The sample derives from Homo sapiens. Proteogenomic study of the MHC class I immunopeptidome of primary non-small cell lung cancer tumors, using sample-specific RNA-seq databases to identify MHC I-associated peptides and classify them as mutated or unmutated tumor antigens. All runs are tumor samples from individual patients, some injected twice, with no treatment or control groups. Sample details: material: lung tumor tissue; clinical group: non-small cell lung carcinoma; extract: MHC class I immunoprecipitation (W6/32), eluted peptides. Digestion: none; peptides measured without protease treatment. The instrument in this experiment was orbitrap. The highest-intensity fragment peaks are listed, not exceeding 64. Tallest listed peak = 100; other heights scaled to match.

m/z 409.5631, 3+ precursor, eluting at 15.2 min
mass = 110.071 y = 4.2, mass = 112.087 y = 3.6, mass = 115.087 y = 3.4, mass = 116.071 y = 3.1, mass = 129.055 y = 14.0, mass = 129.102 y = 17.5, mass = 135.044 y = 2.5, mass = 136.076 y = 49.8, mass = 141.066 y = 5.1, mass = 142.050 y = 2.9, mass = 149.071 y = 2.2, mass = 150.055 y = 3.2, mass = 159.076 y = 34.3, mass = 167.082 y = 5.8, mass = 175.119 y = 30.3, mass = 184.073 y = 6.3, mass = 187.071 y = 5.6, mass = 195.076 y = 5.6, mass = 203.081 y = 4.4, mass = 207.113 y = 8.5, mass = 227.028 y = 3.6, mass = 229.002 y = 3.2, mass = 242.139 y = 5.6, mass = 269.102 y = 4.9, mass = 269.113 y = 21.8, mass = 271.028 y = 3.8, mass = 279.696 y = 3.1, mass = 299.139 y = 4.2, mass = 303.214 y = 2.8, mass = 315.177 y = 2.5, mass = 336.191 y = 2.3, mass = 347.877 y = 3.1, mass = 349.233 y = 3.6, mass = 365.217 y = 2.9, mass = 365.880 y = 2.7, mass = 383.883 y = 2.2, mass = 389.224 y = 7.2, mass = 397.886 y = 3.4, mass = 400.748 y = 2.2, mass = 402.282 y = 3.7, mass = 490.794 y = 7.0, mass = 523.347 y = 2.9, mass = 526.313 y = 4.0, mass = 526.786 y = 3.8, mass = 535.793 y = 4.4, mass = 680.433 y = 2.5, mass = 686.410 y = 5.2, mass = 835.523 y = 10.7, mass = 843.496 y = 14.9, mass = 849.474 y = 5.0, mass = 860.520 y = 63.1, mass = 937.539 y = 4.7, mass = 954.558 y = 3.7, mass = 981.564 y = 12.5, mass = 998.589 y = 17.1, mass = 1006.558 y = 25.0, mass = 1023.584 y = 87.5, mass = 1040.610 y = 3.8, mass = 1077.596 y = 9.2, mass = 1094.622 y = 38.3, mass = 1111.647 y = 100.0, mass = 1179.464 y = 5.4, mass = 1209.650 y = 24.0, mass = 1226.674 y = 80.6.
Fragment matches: 112.087 is R-NH3 immonium, 136.076 is Y immonium, 159.076 is a2, 175.119 is y1, 187.071 is b2, 279.696 is y4(2+), 303.214 is y2, 349.233 is y5-NH3(2+), 402.282 is y3, 526.786 is b8(2+), 860.520 is y6-NH3, 1023.584 is y7-NH3, 1040.610 is y7, 1094.622 is y8-NH3, 1111.647 is y8, 1226.674 is precursor
Sequence: DAYYRRVKR
Conf.: high
Not ruled out: -
Modifications: none | Cleavages seen: 6 of 8 | Protein match: FACT complex subunit SPT16 (SUPT16H, Q9Y5B9) | Residues: 8-16 | Precursor neutral mass: 1225.667 Da | Order not shown by the fragments: Y3-R5